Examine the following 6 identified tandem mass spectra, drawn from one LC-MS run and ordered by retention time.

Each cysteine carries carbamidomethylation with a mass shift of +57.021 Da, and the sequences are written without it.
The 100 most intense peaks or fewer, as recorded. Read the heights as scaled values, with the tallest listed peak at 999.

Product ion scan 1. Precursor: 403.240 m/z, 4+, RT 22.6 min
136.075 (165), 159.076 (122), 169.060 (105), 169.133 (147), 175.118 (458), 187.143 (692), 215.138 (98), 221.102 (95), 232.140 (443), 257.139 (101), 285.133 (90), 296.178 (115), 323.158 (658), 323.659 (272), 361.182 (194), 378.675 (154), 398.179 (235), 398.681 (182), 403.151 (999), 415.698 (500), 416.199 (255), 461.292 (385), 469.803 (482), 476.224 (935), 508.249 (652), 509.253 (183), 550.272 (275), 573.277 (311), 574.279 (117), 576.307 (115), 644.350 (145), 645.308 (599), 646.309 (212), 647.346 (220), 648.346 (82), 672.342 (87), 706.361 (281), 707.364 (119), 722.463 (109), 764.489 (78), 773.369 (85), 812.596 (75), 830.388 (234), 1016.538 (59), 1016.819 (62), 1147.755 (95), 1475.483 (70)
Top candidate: RGFDPVLGARPLRR
Reliability: probable
Not ruled out: nothing close
Interpreted peaks: 175.118 -> y(1), 461.292 -> y(8)-NH3++, 469.803 -> y(8)++, 476.224 -> b(4), 573.277 -> b(5), 574.279 -> b(5) iso1, 644.350 -> a(6), 672.342 -> b(6)
Probable second peptide in the scan: TIKGYTLGQHFEGR (4+, m/z 402.46): 215.138 -> b(2), 232.140 -> y(2), 361.182 -> y(3), 508.249 -> y(4), 645.308 -> y(5), 773.369 -> y(6), 830.388 -> y(7)

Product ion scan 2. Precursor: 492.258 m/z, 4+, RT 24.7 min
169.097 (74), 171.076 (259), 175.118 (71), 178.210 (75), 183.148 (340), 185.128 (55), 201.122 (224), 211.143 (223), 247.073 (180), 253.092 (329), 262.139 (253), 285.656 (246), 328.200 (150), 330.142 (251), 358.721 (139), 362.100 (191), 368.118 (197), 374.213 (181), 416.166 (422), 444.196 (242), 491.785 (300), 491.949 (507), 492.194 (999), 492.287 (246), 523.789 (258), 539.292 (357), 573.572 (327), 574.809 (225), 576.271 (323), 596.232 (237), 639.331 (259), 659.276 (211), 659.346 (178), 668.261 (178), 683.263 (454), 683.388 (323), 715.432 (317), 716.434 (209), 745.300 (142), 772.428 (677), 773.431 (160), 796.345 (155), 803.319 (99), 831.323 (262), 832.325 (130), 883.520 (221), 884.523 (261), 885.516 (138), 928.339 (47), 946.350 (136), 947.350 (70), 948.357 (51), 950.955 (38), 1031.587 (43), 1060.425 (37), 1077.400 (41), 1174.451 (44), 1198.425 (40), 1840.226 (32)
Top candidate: RGEVVAHVSAAAELSDAQR
Reliability: probable
Not ruled out: nothing close
Interpreted peaks: 175.118 -> y(1), 374.213 -> y(3), 539.292 -> b(11)++, 574.809 -> b(12)++, 576.271 -> y(5), 639.331 -> b(13)++

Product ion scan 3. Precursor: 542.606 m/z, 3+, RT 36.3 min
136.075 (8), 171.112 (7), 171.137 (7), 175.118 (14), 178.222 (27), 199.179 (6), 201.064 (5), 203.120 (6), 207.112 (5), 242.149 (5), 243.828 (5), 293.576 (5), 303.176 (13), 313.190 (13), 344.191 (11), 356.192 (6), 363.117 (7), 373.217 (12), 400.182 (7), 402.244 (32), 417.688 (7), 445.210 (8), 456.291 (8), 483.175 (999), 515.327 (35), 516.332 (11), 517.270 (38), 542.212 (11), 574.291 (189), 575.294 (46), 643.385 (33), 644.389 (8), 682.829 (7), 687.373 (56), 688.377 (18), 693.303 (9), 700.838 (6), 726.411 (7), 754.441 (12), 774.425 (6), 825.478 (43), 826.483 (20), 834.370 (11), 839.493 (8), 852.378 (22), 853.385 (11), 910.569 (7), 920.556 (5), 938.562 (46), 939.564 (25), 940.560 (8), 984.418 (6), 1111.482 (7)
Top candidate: GTRDFSSTMQLVAGR
Reliability: probable
Not ruled out: nothing close
Interpreted peaks: 175.118 -> y(1), 303.176 -> y(3), 402.244 -> y(4), 417.688 -> b(8)-H2O++, 515.327 -> y(5), 516.332 -> y(5) iso1, 643.385 -> y(6), 644.389 -> y(6) iso1, 774.425 -> y(7), 834.370 -> b(8)-H2O, 852.378 -> b(8), 853.385 -> b(8) iso1, 1111.482 -> b(10)
Probable second peptide in the scan: VKVLGEGAALLGGSPTR (3+, m/z 542.32): 373.217 -> y(3), 517.270 -> y(5), 574.291 -> y(6), 687.373 -> y(7), 754.441 -> b(8), 825.478 -> b(9), 938.562 -> b(10)

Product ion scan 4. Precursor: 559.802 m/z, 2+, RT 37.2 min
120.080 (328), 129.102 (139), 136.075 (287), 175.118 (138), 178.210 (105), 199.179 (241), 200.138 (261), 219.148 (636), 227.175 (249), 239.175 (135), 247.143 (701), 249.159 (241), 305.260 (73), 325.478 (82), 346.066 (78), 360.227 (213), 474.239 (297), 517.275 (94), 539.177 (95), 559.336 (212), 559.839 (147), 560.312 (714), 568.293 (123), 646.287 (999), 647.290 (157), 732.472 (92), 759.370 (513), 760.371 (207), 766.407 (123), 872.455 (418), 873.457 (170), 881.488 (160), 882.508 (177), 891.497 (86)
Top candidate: FVLLGDGNQR
Reliability: confident
Not ruled out: nothing close
Interpreted peaks: 120.080 -> immonium F, 175.118 -> y(1), 199.179 -> LL-CO internal, 219.148 -> a(2), 227.175 -> LL internal, 247.143 -> b(2), 360.227 -> b(3), 474.239 -> y(4), 646.287 -> y(6), 647.290 -> y(6) iso1, 759.370 -> y(7), 760.371 -> y(7) iso1, 872.455 -> y(8), 873.457 -> y(8) iso1

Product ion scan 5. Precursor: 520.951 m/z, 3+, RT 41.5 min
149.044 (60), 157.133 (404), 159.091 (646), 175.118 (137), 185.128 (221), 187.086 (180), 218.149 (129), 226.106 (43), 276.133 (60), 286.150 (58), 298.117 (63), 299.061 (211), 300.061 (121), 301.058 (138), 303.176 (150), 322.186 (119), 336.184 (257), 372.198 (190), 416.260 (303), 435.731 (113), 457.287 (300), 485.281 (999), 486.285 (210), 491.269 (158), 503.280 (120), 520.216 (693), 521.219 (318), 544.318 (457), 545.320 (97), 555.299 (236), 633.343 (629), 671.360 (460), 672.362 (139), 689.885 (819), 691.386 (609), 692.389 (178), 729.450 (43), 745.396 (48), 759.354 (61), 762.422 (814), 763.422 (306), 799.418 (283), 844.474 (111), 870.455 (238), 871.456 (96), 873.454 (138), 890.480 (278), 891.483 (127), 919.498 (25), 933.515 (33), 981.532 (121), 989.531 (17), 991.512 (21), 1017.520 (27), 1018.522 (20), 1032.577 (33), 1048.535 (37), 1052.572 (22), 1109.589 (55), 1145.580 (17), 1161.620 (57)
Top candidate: RSQLWQAFQIQR
Reliability: confident
Not ruled out: nothing close
Interpreted peaks: 159.091 -> immonium W, 175.118 -> y(1), 276.133 -> FQ internal, 286.150 -> y(2)-NH3, 303.176 -> y(2), 336.184 -> b(5)++, 372.198 -> b(3), 416.260 -> y(3), 435.731 -> b(7)++, 457.287 -> a(4), 485.281 -> b(4), 486.285 -> b(4) iso1, 544.318 -> y(4), 545.320 -> y(4) iso1, 671.360 -> b(5), 672.362 -> b(5) iso1, 691.386 -> y(5), 692.389 -> y(5) iso1, 745.396 -> y(6)-NH3, 762.422 -> y(6), 763.422 -> y(6) iso1, 799.418 -> b(6), 870.455 -> b(7), 871.456 -> b(7) iso1, 873.454 -> y(7)-NH3, 890.480 -> y(7), 891.483 -> y(7) iso1, 989.531 -> a(8), 1017.520 -> b(8), 1018.522 -> b(8) iso1, 1145.580 -> b(9)
Probable second peptide in the scan: ALLGVGAHDIIGVEAK (3+, m/z 521.64): 185.128 -> b(2), 218.149 -> y(2), 503.280 -> y(5), 729.450 -> y(7), 844.474 -> y(8), 981.532 -> y(9), 1052.572 -> y(10), 1109.589 -> y(11)

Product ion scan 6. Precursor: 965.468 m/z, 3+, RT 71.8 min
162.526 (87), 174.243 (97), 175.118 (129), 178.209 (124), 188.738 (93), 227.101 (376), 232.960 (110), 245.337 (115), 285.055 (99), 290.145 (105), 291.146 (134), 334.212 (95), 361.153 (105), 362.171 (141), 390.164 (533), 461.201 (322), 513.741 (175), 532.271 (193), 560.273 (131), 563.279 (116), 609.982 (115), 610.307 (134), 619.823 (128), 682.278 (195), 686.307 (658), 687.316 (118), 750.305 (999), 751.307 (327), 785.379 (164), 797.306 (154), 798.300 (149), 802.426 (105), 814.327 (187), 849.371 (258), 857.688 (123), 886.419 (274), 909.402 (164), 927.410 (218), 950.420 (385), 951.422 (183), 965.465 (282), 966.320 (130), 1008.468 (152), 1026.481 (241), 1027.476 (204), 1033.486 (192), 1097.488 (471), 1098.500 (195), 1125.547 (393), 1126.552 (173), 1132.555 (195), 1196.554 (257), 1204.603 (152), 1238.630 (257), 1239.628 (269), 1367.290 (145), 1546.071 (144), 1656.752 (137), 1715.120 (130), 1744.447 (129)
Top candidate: QAADQNADLVVLPEYAVFTVPTM[+15.9949]DDR
Reliability: probable
Not ruled out: nothing close
Interpreted peaks: 175.118 -> y(1), 227.101 -> PE internal, 290.145 -> y(2), 390.164 -> PEY internal, 461.201 -> PEYA internal, 560.273 -> PEYAV internal, 682.278 -> b(7)-NH3, 686.307 -> y(6)-CH4SO, 687.316 -> y(6)-CH4SO iso1, 750.305 -> y(6), 751.307 -> y(6) iso1, 785.379 -> y(7)-CH4SO, 797.306 -> b(8)-NH3, 814.327 -> b(8), 849.371 -> y(7), 886.419 -> y(8)-CH4SO, 909.402 -> b(9)-H2O, 927.410 -> b(9), 950.420 -> y(8), 951.422 -> y(8) iso1, 965.465 -> prec+++, 1008.468 -> b(10)-H2O, 1026.481 -> b(10), 1027.476 -> b(10) iso1, 1033.486 -> y(9)-CH4SO, 1097.488 -> y(9), 1098.500 -> y(9) iso1, 1125.547 -> b(11), 1126.552 -> b(11) iso1, 1132.555 -> y(10)-CH4SO, 1196.554 -> y(10), 1238.630 -> b(12), 1239.628 -> b(12) iso1, 1656.752 -> y(14)

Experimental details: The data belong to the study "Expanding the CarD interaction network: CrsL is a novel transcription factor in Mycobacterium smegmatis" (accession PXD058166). Species of origin: Mycolicibacterium smegmatis. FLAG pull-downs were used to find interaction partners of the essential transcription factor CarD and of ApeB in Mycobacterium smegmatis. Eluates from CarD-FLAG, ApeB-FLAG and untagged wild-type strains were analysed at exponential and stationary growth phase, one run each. Conditions of this sample: material: cells; genotype: ApeB-FLAG; treatment: anhydrotetracycline induction; dose: 10 ng/mL anhydrotetracycline; time: stationary phase (24 h); medium: Middlebrook 7H9 with 0.2% glycerol and 0.05% Tween 80; extract: anti-FLAG immunoprecipitation eluate. Enzyme used for proteolysis: trypsin. Spectra were acquired by HCD fragmentation; the instrument was Orbitrap Fusion Lumos.